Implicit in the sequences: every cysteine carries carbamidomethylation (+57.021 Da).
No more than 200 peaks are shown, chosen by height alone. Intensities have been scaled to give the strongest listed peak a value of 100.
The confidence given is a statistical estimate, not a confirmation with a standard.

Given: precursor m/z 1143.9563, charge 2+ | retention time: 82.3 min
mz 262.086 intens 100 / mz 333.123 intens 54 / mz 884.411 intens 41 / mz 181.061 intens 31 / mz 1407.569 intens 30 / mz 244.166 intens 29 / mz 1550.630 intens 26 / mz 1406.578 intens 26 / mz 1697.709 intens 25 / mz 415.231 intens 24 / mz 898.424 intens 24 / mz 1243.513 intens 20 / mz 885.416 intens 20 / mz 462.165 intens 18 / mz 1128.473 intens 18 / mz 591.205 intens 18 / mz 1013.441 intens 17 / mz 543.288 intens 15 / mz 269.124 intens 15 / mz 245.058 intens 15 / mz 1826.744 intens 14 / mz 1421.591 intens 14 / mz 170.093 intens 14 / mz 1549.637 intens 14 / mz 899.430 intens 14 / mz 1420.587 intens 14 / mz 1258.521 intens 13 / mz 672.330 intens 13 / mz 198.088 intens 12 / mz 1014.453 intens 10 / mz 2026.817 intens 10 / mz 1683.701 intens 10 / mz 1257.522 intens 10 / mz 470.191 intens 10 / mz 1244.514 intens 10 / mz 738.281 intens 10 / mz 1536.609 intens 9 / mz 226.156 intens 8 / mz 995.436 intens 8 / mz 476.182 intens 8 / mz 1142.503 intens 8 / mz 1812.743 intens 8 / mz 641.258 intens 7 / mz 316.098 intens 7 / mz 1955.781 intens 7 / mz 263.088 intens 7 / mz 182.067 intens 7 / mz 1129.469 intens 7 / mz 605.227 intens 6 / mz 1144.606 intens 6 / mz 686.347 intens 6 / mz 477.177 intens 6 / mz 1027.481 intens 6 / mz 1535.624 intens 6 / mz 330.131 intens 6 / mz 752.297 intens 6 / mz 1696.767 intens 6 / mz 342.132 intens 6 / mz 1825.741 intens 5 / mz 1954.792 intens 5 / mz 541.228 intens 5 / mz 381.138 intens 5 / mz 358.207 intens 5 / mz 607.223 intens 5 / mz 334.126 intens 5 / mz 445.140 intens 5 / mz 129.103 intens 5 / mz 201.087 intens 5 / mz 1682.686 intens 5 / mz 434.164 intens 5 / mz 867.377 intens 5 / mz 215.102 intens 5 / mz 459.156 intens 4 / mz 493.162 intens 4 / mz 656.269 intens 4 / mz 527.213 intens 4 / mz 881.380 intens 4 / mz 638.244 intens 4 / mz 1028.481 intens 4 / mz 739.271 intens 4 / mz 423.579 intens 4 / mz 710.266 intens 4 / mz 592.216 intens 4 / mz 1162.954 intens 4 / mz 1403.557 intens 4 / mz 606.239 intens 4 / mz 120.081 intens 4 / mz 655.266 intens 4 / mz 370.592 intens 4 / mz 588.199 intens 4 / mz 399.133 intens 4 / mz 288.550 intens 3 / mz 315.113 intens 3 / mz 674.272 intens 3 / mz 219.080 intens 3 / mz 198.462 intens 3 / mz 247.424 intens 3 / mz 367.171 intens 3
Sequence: NM[Oxidation]AEE[Methyl]FEYDDEPDEQGNPK
Assignment confidence: strong
PTMs: oxidation on M2 and methylation on E5
Formula: C95H135N23O41S
Precursor error: +3.2 ppm
Share of listed intensity explained: 56%
Backbone bonds with an ion: 15 of 18
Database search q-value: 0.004
Source protein: Cytochrome c1, heme protein, mitochondrial (CYT1, P07143)
Residues: 127-145
Taxon: Saccharomyces cerevisiae
Observed mass: 2285.898 Da
Matched peaks: b2 (262.086), b3 (333.123), y8 (884.411), y2 (244.166), y12 (1406.578), y4 (415.231), y11 (1243.513), y8 iso1 (885.416), b4 (462.165), y10 (1128.473), y9 (1013.441), y5 (543.288), b3-CH4SO (269.124), b2-NH3 (245.058), y6 (672.330), b2-CH4SO (198.088), y9 iso1 (1014.453), internal PDEQ (470.191), y11 iso1 (1244.514), y2-H2O (226.156), y9-H2O (995.436), b3-NH3 (316.098), y16 iso1 (1955.781), b2 iso1 (263.088), y10 iso1 (1129.469), b5 (605.227), y13 (1535.624), b6 (752.297), internal DEP (342.132), y15 (1825.741), y16 (1954.792), b5-CH4SO (541.228), y3 (358.207), b3 iso1 (334.126), b4-NH3 (445.140), y1-H2O (129.103), internal AE (201.087), y14 (1682.686), y8-NH3 (867.377), internal PDEQG (527.213), imm. F (120.081), b5-NH3 (588.199), b3-H2O (315.113), internal M[Oxidation]A (219.080)

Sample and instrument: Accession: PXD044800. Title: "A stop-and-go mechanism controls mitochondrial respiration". Source species: Saccharomyces cerevisiae. Recorded for this sample: material: mitochondria. Proteins were proteolysed with trypsin. Tandem mass spectra were obtained on Orbitrap Exploris 480.